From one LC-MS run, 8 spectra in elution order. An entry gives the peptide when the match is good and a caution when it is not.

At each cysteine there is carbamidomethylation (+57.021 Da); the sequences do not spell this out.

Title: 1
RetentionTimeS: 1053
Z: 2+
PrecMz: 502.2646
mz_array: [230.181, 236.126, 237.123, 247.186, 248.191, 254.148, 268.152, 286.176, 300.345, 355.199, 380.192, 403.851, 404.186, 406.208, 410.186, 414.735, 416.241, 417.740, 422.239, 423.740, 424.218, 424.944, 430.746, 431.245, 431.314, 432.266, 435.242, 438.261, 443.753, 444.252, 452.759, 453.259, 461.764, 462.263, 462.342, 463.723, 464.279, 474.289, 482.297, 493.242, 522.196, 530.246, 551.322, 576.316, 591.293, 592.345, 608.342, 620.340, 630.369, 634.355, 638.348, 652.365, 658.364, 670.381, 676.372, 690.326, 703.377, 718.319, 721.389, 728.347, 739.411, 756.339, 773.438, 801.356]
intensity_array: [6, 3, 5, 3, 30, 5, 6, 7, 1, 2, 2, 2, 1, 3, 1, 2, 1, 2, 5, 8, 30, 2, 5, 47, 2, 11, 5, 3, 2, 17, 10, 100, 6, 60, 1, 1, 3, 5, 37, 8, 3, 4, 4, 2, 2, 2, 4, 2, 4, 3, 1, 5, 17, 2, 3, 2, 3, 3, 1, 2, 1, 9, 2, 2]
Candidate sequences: none found

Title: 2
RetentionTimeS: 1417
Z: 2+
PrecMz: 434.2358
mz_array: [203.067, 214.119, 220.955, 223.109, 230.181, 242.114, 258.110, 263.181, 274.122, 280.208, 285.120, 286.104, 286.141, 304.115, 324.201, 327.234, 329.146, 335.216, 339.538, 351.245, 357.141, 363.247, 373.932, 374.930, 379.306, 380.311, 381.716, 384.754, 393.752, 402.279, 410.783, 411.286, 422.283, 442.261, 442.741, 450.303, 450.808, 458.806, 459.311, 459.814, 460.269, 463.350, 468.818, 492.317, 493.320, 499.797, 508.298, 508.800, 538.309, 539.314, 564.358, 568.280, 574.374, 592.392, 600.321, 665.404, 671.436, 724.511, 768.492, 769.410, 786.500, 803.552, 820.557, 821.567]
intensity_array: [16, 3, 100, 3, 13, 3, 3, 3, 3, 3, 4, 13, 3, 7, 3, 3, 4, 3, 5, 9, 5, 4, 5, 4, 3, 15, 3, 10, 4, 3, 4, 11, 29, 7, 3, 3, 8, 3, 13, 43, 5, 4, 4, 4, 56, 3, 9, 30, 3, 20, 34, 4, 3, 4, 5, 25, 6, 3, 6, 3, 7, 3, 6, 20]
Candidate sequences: {"SDTAAAAVR[Label:13C(6)]": "almost certain"}
Modified residues: a heavy SILAC label on R9; Elemental formula: C28[13C]6H60N12O14; Calculated mass: 866.4553 Da; Residues whose order the peaks leave open: S1-D2, V8-R9
Peak identities: 280.208 y2 | 351.245 y3 | 422.283 y4 | 493.320 y5 | 564.358 y6 | 665.404 y7 | 203.067 b2 | 304.115 b3 | 263.181 y2-NH3 | 324.201 y7-H2O(2+) | 381.716 y8-H2O(2+) | 286.104 b3-H2O | 357.141 b4-H2O | 214.119 int(AAA)

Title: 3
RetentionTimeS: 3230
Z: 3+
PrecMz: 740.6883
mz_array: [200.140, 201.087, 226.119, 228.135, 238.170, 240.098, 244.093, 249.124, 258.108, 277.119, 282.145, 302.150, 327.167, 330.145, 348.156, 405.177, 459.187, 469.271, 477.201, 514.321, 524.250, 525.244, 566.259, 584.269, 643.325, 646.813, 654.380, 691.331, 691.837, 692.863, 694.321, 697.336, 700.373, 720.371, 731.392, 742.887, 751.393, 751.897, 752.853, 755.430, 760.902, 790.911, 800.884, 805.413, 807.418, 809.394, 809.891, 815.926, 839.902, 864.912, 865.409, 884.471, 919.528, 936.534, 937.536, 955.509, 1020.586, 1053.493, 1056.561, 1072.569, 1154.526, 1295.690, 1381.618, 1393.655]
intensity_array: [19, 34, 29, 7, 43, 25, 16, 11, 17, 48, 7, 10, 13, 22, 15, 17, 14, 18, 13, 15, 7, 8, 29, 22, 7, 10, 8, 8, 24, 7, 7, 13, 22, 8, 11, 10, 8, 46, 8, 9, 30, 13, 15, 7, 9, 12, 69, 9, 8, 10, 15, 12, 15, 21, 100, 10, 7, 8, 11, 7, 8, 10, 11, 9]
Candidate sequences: {"QVAGDAPVEQATAETAS[Phospho]PVHR[Label:13C(6)]": "highly likely"}
Modified residues: phosphorylation on S17 and a heavy SILAC label on R21; Elemental formula: C83[13C]6H145N28O36P; Calculated mass: 2219.0315 Da; Residues whose order the peaks leave open: Q1-V2, A3-A6, P7-A11, A13-S17, P18-R21
Peak identities: 514.321 y4 | 1053.493 y9 | 1154.526 y10 | 839.902 y15(2+) | 228.135 b2 | 654.380 y6-H3PO4 | 755.430 y7-H3PO4 | 884.471 y8-H3PO4 | 955.509 y9-H3PO4 | 1056.561 y10-H3PO4 | 790.911 y15-H3PO4(2+) | 282.145 b3-NH3 | 524.250 b6-H2O | 720.371 b8-H2O | 200.140 a2

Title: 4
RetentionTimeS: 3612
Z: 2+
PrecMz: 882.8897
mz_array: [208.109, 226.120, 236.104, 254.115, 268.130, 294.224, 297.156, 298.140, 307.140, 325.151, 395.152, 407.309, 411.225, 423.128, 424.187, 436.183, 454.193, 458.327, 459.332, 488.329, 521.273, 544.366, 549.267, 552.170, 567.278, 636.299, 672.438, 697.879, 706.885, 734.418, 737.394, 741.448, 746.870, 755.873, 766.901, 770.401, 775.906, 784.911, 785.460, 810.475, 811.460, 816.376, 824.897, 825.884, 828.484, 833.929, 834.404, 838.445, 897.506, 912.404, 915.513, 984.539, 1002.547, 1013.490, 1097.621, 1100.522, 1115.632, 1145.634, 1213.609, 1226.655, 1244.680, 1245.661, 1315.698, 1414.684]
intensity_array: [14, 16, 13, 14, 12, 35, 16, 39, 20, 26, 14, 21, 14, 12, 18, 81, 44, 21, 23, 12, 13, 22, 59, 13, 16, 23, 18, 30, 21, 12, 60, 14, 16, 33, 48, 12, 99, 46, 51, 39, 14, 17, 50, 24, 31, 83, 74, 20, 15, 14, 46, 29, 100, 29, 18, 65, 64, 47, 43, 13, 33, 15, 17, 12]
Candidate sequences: {"SS[Phospho]PAELSSSS[Phospho]QHLLR[Label:13C(6)]": "highly likely"}
Modified residues: phosphorylation on S2, phosphorylation on S10 and a heavy SILAC label on R15; Elemental formula: C60[13C]6H113N21O31P2; Calculated mass: 1763.7588 Da; Residues whose order the peaks leave open: S1-S2, P3-A4, S8-Q11, L14-R15
Peak identities: 294.224 y2 | 407.309 y3 | 544.366 y4 | 1013.490 y8 | 1100.522 y9 | 1213.609 y10 | 755.873 y13(2+) | 423.128 b4 | 552.170 b5 | 741.448 y6-H3PO4 | 828.484 y7-H3PO4 | 915.513 y8-H3PO4 | 1002.547 y9-H3PO4 | 1115.632 y10-H3PO4 | 1244.680 y11-H3PO4 | 1315.698 y12-H3PO4 | 706.885 y13-H3PO4(2+) | 746.870 y13-H2O(2+) | 254.115 b3-H3PO4 | 325.151 b4-H3PO4 | 454.193 b5-H3PO4 | 567.278 b6-H3PO4 | 298.140 int(PAE) | 411.225 int(PAEL)

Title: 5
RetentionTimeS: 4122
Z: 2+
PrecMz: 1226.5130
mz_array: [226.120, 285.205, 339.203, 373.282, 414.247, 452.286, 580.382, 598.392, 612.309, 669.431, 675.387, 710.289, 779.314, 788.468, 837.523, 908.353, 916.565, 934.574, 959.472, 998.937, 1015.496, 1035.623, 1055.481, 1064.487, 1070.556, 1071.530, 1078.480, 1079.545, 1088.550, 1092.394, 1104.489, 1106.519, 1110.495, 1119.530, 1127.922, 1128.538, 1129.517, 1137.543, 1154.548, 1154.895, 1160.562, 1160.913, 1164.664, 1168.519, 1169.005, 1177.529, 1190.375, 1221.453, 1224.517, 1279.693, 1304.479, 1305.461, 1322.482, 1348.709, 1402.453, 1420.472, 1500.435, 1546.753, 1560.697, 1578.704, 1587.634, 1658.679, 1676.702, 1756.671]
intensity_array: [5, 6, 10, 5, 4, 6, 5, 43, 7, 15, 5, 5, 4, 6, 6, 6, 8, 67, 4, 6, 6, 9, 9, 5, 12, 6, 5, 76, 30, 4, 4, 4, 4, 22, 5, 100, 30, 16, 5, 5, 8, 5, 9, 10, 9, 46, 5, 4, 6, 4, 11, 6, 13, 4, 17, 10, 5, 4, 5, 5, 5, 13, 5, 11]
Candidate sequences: {"KRES[Phospho]ES[Phospho]ES[Phospho]DETPPAAPQLIK": "highly likely"}
Modified residues: phosphorylation on S4, phosphorylation on S6 and phosphorylation on S8; Elemental formula: C93H157N26O45P3; Calculated mass: 2451.0009 Da; Residues whose order the peaks leave open: K1-R2, S4-E5, S6-S8, P13-A14, P16-Q17, L18-K20
Peak identities: 373.282 y3 | 598.392 y5 | 669.431 y6 | 837.523 y8 | 934.574 y9 | 1035.623 y10 | 1164.664 y11 | 1279.693 y12 | 285.205 b2 | 414.247 b3 | 710.289 b5 | 1348.709 y13-H3PO4 | 612.309 b5-H3PO4 | 779.314 b6-H3PO4 | 908.353 b7-H3PO4 | 1190.375 b9-H3PO4 | 1420.472 b11-H3PO4 | 1500.435 b11-H2O | 1177.529 precursor-H3PO4(2+) | 339.203 int(PQL) | 452.286 int(PQLI)

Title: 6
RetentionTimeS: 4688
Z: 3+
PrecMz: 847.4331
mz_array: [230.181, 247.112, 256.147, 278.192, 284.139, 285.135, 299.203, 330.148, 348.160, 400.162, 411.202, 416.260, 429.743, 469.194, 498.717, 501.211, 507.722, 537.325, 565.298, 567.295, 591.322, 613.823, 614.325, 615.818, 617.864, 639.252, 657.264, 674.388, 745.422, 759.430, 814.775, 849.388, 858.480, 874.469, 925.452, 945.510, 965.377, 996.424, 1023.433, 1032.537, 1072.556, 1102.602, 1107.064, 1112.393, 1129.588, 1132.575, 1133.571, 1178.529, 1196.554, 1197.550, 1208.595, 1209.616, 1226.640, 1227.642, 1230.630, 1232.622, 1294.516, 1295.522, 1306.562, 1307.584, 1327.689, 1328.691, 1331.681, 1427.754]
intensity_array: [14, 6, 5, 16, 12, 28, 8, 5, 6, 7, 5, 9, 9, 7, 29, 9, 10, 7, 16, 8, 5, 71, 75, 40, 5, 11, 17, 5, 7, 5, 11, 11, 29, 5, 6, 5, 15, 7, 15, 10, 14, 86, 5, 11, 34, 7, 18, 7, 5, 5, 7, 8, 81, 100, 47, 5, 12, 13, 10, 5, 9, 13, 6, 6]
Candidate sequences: {"K[Label:2H(4)]PS[Phospho]PSESPEPWK[Label:2H(4)]PFPAVSPEPR[Label:13C(6)]": "highly likely"}
Modified residues: a SILAC label on K1, phosphorylation on S3, a SILAC label on K12 and a heavy SILAC label on R22; Elemental formula: C107[13C]6H161[2H]8N28O36P; Calculated mass: 2539.2695 Da; Residues whose order the peaks leave open: K1-P2, P4-E9, P10-W11, P13-F14, P15-V17, S18-E20, P21-R22
Peak identities: 278.192 y2 | 591.322 y5 | 858.480 y8 | 429.743 y8(2+) | 1102.602 y10 | 617.864 y11(2+) | 759.430 y13(2+) | 1072.556 y19(2+) | 230.181 b2 | 1023.433 b9 | 1306.562 b11 | 1107.064 y20-H3PO4(2+) | 299.203 b3-H3PO4 | 925.452 b9-H3PO4 | 1208.595 b11-H3PO4 | 814.775 precursor-H3PO4(3+) | 416.260 int(PWK[Label:2H(4)])

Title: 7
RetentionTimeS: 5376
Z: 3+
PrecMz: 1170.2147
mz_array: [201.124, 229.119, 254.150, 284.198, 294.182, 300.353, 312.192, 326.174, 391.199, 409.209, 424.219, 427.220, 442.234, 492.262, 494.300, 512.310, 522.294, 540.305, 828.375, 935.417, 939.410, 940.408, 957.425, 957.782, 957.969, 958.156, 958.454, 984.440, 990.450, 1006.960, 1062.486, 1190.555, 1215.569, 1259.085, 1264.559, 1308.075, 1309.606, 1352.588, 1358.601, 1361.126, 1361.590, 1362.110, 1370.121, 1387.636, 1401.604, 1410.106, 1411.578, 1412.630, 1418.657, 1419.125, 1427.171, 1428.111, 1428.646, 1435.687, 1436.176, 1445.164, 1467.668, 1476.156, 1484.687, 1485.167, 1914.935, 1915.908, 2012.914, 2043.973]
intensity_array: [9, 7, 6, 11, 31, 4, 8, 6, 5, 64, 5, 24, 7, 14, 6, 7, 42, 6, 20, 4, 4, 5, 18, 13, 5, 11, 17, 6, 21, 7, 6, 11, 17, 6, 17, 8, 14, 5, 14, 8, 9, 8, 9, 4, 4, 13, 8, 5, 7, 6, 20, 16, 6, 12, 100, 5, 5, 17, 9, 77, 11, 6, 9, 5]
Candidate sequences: {"DLPTIPGVTSPSSDEPPMEASQSHLR[Label:13C(6)]NS[Phospho]PEDK[Label:2H(4)]": "more likely than not", "DLPTIPGVTSPSSDEPPMEASQS[Phospho]HLR[Label:13C(6)]NSPEDK[Label:2H(4)]": "less likely"}
Same sequence; the site is what is uncertain.
Peak identities (best match): 492.262 y4 | 935.417 y7 | 2012.914 y17 | 1006.960 y17(2+) | 1264.559 y22(2+) | 1308.075 y23(2+) | 1358.601 y24(2+) | 1485.167 y27(2+) | 229.119 b2 | 326.174 b3 | 427.220 b4 | 540.305 b5 | 1914.935 y17-H3PO4 | 957.969 y17-H3PO4(2+) | 2043.973 y18-H3PO4 | 1062.486 y18-H2O(2+) | 1215.569 y22-H3PO4(2+) | 1259.085 y23-H3PO4(2+) | 1309.606 y24-H3PO4(2+) | 1436.176 y27-H3PO4(2+) | 1476.156 y27-H2O(2+) | 409.209 b4-H2O | 522.294 b5-H2O | 201.124 a2 | 512.310 a5 | 254.150 int(PGV) | 294.182 int(LPT-H2O) | 312.192 int(LPT) | 442.234 int(PGVTS)

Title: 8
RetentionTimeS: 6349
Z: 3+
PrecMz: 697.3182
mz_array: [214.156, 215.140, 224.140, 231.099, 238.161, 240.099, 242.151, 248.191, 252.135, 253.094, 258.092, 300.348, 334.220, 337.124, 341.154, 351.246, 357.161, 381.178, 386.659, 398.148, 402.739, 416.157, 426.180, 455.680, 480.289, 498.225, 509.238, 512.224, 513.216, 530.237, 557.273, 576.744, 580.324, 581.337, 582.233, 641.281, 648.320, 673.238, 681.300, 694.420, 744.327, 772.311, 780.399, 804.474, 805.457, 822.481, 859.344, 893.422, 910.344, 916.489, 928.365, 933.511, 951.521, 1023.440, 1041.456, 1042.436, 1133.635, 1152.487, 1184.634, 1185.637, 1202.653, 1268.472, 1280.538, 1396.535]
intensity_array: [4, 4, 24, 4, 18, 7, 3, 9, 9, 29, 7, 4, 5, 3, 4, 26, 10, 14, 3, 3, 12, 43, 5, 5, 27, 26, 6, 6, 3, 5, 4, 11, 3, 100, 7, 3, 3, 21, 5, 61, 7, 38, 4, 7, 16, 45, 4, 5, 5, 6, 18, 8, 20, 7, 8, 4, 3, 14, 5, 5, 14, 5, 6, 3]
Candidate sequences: {"DHYPCVSS[Phospho]LEQLTELGR[Label:13C(6)]": "highly likely", "DHYPCVS[Phospho]SLEQLTELGR[Label:13C(6)]": "less likely"}
Same sequence; the site is what is uncertain.
Modified residues: phosphorylation on S8 and a heavy SILAC label on R17; Elemental formula: C79[13C]6H135N24O33PS; Calculated mass: 2088.9283 Da; Residues whose order the peaks leave open: D1-H2, S8-L9, G16-R17
Peak identities (best match): 238.161 y2 | 351.246 y3 | 480.289 y4 | 581.337 y5 | 694.420 y6 | 822.481 y7 | 951.521 y8 | 253.094 b2 | 416.157 b3 | 513.216 b4 | 673.238 b5 | 337.124 b5(2+) | 772.311 b6 | 386.659 b6(2+) | 859.344 b7 | 1268.472 b10 | 1396.535 b11 | 334.220 y3-NH3 | 804.474 y7-H2O | 805.457 y7-NH3 | 402.739 y7-H2O(2+) | 933.511 y8-H2O | 1133.635 y10-H3PO4 | 398.148 b3-H2O | 928.365 b8-H3PO4 | 1041.456 b9-H3PO4 | 214.156 int(QL-CO) | 215.140 int(LT) | 231.099 int(TE) | 242.151 int(QL) | 258.092 int(PC) | 357.161 int(PCV)

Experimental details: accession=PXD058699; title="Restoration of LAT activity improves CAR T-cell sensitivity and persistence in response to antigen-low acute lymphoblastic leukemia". Sample source (organism): Homo sapiens. Recorded for this sample: strain: Jurkat (CD22BBz CAR clone) co-incubated with NALM6; material: cells; time: 15 min co-incubation; extract: phosphopeptides (TiO2 and Fe-NTA enrichment); fraction: high pH fraction 11. Proteolytic enzyme: trypsin. Instrument and fragmentation method: Q Exactive HF-X, HCD.